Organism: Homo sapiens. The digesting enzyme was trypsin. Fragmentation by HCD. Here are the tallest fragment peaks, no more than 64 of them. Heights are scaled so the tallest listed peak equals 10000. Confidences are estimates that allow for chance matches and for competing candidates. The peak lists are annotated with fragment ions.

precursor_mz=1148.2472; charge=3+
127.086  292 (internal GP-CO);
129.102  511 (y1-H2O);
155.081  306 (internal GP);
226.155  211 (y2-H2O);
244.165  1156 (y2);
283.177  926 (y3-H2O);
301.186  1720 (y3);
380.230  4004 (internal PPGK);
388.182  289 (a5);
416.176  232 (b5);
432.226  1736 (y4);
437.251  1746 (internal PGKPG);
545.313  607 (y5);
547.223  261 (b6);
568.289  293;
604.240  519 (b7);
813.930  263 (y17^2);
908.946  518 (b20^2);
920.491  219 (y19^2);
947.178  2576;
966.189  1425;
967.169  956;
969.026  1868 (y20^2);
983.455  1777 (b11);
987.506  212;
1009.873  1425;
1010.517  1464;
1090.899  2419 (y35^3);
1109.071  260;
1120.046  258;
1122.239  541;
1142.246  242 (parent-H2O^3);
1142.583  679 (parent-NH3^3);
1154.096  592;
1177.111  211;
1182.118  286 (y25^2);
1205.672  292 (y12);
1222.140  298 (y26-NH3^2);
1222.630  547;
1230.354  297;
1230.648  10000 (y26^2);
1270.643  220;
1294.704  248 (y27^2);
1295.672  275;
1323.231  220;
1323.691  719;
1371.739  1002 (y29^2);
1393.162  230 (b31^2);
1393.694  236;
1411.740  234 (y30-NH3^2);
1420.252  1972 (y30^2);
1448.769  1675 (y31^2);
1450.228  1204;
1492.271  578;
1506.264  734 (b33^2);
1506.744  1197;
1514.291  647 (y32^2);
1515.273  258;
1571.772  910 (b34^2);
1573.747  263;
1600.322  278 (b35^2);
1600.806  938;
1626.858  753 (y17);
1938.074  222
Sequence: GDSGVMGPPGKPGPSGQPGRPGPP[+15.9949]GPPPAGQLIMGPK - 30%; else GDSGVMGPPGKPGPSGQPGRP[+15.9949]GPPGPPPAGQLIMGPK - 25%; else GDSGVMGPPGKPGPSGQPGRPGP[+15.9949]PGPPPAGQLIMGPK - 25%; else anything else - 20%
The peaks do not settle the modification site.
Protein match: Acetylcholinesterase collagenic tail peptide (COLQ, Q9Y215) | Protein positions: 243-279 | Measured neutral mass: 3441.720 Da